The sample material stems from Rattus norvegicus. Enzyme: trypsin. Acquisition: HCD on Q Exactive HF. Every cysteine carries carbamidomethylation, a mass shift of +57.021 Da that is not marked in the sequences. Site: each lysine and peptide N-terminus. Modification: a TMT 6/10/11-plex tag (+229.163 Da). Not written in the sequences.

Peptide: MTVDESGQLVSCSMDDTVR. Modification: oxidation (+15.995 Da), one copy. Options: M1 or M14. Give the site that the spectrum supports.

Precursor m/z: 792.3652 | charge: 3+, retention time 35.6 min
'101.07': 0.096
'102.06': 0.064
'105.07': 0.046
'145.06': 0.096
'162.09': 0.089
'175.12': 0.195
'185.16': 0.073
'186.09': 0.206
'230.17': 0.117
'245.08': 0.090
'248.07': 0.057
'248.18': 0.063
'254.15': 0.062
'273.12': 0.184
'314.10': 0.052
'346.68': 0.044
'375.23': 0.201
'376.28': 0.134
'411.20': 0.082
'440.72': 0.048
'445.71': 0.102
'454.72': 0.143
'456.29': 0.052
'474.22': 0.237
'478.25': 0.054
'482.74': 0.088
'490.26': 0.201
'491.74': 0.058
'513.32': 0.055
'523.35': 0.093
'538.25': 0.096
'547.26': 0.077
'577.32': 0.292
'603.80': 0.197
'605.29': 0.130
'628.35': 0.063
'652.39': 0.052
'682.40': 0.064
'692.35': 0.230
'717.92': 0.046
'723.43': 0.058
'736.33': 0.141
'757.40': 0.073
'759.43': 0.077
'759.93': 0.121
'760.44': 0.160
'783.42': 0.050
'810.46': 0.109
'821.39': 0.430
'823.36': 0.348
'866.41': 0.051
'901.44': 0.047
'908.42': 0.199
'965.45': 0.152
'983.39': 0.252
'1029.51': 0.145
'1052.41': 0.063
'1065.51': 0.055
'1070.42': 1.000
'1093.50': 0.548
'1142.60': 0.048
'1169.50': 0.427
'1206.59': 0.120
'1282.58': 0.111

b_5 at 821.39, y_9 at 1070.42 and b_8 at 1093.50 can be matched with the modification on M1, but not with it on M14. Modified at M1: M(+15.99)TVDESGQLVSCSMDDTVR.

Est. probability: 0.99
Peak assignments: 101.07 = imm. Q, 102.06 = imm. E, 145.06 = int. SG, 175.12 = y_1, 186.09 = int. GQ, 230.17 = whole tag, 245.08 = int. DE, 248.07 = int. SC, 273.12 = int. SGQ, 375.23 = y_3, 478.25 = b_2, 490.26 = y_4, 577.32 = b_3, 605.29 = y_5, 628.35 = b_4-CH4SO, 692.35 = b_4, 736.33 = y_6, 757.40 = b_5-CH4SO, 821.39 = b_5, 823.36 = y_7, 901.44 = b_7-CH4SO, 908.42 = b_6, 965.45 = b_7, 983.39 = y_8, 1029.51 = b_8-CH4SO, 1052.41 = y_9-H2O, 1065.51 = a_8, 1070.42 = y_9, 1093.50 = b_8, 1142.60 = b_9-CH4SO, 1169.50 = y_10, 1206.59 = b_9, 1282.58 = y_11